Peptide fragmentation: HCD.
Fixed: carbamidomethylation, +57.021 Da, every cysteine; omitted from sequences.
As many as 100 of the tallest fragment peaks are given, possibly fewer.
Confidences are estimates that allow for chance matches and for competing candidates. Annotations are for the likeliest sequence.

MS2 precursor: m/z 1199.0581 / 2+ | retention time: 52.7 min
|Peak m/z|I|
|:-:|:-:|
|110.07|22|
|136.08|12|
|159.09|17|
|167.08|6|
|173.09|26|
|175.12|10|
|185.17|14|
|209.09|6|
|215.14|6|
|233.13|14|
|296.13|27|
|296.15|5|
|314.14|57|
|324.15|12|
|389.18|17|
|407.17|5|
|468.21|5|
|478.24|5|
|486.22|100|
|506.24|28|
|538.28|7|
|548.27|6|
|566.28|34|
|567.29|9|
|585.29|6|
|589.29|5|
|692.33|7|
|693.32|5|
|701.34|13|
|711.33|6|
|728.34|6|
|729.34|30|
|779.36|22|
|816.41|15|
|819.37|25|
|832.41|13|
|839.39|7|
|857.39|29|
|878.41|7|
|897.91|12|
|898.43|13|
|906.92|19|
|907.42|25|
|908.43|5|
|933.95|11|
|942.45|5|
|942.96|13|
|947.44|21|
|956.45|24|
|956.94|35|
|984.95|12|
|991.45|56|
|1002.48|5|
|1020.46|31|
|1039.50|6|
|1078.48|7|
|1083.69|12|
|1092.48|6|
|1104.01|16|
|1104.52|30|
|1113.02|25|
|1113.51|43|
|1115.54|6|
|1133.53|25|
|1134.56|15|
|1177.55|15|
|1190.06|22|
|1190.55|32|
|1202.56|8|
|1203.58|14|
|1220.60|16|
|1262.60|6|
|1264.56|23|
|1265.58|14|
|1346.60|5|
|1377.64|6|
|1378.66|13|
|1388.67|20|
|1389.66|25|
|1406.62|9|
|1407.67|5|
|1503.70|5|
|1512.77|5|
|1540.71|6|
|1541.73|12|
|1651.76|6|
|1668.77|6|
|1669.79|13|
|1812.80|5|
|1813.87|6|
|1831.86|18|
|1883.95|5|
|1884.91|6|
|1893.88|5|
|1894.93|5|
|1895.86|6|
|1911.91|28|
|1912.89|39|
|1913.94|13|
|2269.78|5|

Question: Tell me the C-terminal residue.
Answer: Glycine [G].

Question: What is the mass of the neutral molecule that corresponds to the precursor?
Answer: First m/z − 1.00728, then × 2: 2396.102 Da.

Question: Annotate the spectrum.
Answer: 110.07 is imm(H); 136.08 is imm(Y); 159.09 is imm(W); 173.09 is y2+; 215.14 is a2+; 296.13 is int. PSE-H2O; 314.14 is int. PSE; 324.15 is int. WH; 407.17 is int. PDHG; 468.21 is y5-H2O+; 486.22 is y5+; 506.24 is int. PDHGV; 538.28 is a4+; 548.27 is b4-H2O+; 566.28 is b4+; 585.29 is y6+; 701.34 is a5+; 711.33 is b5-H2O+; 729.34 is b5+; 779.36 is y8+; 839.39 is b6-H2O+; 857.39 is b6+; 878.41 is b13++; 897.91 is b14-H2O++; 906.92 is b14++; 907.42 is y16-H2O++; 947.44 is b15-H2O++; 956.45 is b15++; 956.94 is b15++ isotope; 984.95 is y17++; 991.45 is y10+; 1020.46 is b7+; 1039.50 is b17-H2O++; 1104.01 is b18-H2O++; 1104.52 is b18-NH3++; 1113.02 is b18++; 1115.54 is b8-H2O+; 1133.53 is b8+; 1177.55 is y11+; 1190.06 is prec-H2O++; 1190.55 is prec-NH3++; 1202.56 is b9-H2O+; 1220.60 is b9+; 1264.56 is y12+; 1377.64 is y13+; 1503.70 is b11+; 1540.71 is y14+; 1651.76 is y15-NH3+; 1668.77 is y15+; 1812.80 is b14+; 1831.86 is y16+; 1893.88 is b15-H2O+; 1911.91 is b15+

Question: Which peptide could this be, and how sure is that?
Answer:
- EIWHYQYLSWPDHGVPSEPG	99%

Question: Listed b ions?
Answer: b4, b5, b6, b7, b8, b9, b11, b13, b14, b15 and b18.